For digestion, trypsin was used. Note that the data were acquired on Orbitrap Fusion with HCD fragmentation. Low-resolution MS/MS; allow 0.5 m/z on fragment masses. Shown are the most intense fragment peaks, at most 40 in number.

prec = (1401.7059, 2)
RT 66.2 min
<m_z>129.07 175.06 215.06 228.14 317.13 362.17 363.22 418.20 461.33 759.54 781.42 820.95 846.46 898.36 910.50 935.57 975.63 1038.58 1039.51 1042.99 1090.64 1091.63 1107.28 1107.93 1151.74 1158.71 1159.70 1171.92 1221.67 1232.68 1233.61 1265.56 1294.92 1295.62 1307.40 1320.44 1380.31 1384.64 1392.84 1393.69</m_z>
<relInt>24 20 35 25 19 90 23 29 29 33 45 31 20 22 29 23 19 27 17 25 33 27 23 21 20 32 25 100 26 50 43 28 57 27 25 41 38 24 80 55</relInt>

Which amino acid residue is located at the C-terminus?
R, arginine.

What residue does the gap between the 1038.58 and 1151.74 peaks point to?
Difference 113.16, in line with leucine or isoleucine (L/I) (residue mass 113.08).

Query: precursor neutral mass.
Computed: 2801.397 Da. Method: (m/z − 1.00728) × 2.

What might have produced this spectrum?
{"TLFVKGLSEDTTEETLKESFEGSVR": "secure"}

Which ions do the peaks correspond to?
m/z 175.06: y1
m/z 418.20: y4
m/z 781.42: y7
m/z 910.50: y8
m/z 1038.58: y9
m/z 1151.74: y10
m/z 1107.93: y20 2+
m/z 1171.92: y21 2+
m/z 1294.92: y23 2+
m/z 215.06: b2
m/z 362.17: b3
m/z 461.33: b4
m/z 759.54: b7
m/z 846.46: b8
m/z 975.63: b9
m/z 1090.64: b10
m/z 1392.84: p-H2O 2+
m/z 363.22: b3 iso1
m/z 1039.51: y9 iso1
m/z 1091.63: b10 iso1

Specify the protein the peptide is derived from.
Nucleolin (Ncl, P09405), residues 570 to 594.

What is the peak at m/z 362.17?
m/z 362.17 is b3: the first 3 residues (TLF), charge 1+.